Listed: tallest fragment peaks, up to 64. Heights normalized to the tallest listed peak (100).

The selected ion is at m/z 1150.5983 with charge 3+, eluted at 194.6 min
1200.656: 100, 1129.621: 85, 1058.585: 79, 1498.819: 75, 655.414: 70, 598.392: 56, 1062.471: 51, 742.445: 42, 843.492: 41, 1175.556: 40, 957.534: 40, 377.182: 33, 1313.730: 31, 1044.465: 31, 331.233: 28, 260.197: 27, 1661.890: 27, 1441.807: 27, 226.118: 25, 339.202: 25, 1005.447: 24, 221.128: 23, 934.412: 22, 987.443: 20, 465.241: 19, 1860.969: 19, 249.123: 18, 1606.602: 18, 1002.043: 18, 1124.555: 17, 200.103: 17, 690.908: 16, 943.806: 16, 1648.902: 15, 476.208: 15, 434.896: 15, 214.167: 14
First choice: TFQAEDEIAGILTSIGAAYGGALAATNTSGPGLALK (0.99)
PTMs: none
Molecular formula: C152H245N39O52
Mass error: +0.1 ppm
Intensity explained: 85%
Bonds covered: 21 of 35
From protein: Alpha oxoglutarate ferredoxin oxidoreductase, alpha subunit (CT0163, Q8KG07)
Residues: 296-331
Species: Chlorobaculum tepidum
Observed mass: 3448.773 Da
Stretches of unproven order: T1-F2, A4-I8, L12-I15, G16-A18, G21-A22, P31-L33, L35-K36
Peak assignments: 200.103 is int. QA; 221.128 is a2; 249.123 is b2; 260.197 is y2; 331.233 is y3; 339.202 is int. PGLA; 377.182 is b3; 598.392 is y6; 655.414 is y7; 742.445 is y8; 843.492 is y9; 934.412 is b8; 957.534 is y10; 987.443 is b9-H2O; 1005.447 is b9; 1044.465 is b10-H2O; 1058.585 is y11; 1062.471 is b10; 1129.621 is y12; 1175.556 is b11; 1200.656 is y13; 1313.730 is y14; 1441.807 is y16; 1498.819 is y17; 1661.890 is y18; 1860.969 is y21

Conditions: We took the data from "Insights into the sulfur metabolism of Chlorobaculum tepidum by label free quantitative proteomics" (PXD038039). The sample derives from Chlorobaculum tepidum TLS. Experimental condition: material: whole cell lysate; time: 40 hours post incubation. Protease: trypsin. Fragmentation by HCD.